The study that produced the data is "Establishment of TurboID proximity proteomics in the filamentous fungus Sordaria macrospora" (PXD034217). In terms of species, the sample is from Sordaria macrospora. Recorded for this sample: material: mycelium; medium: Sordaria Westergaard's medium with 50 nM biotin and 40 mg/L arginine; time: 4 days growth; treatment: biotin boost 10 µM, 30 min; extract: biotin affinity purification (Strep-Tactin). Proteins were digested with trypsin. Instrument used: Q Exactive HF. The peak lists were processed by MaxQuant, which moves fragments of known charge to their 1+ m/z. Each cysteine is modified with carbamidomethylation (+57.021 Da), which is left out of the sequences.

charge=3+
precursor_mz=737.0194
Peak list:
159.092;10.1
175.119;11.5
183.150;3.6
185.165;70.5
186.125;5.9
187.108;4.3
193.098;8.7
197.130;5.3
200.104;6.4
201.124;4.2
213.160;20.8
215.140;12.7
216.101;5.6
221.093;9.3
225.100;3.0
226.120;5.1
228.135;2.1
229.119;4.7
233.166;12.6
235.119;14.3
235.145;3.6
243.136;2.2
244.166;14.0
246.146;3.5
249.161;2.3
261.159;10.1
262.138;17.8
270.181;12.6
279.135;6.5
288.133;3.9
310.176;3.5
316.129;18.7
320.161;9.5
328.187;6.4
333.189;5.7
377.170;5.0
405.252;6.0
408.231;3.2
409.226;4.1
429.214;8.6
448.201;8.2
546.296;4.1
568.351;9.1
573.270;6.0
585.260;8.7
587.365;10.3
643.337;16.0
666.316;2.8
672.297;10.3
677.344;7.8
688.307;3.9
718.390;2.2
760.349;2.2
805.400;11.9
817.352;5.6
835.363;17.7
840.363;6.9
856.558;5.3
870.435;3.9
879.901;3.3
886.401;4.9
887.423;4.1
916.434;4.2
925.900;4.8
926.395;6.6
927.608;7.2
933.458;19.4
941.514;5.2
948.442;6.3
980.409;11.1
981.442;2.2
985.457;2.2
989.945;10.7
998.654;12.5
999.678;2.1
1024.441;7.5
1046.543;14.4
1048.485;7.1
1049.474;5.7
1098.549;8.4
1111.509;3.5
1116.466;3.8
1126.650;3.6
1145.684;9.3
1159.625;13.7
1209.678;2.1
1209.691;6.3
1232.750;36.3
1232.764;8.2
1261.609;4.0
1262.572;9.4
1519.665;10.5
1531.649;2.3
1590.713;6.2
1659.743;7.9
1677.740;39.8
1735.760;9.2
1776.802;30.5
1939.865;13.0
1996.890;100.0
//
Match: LVGYVSAGTVEYLYSHADDK plus a sodium ion in place of a proton (+21.982 Da), site not determined
How sure: 90%
Neutral mass: 2208.036 Da
Explained peaks: 262.138: y2, 377.170: y3, 448.201: y4, 585.260: y5, 672.297: y6, 835.363: y7, 948.442: y8, 1111.509: y9, 1519.665: y13, 760.349: y13^2, 1590.713: y14, 1677.740: y15, 1776.802: y16, 1939.865: y17, 1996.890: y18, 1048.485: y19^2, 213.160: b2, 270.181: b3, 1098.549: b11, 1261.609: b12, 817.352: y7-H2O, 1659.743: y15-H2O, 879.901: y16-H2O^2, 989.945: y18-H2O^2, 185.165: a2, 187.108: int. VS, 193.098: int. GY-CO, 201.124: int. TV, 221.093: int. GY, 225.100: int. SH, 320.161: int. VGY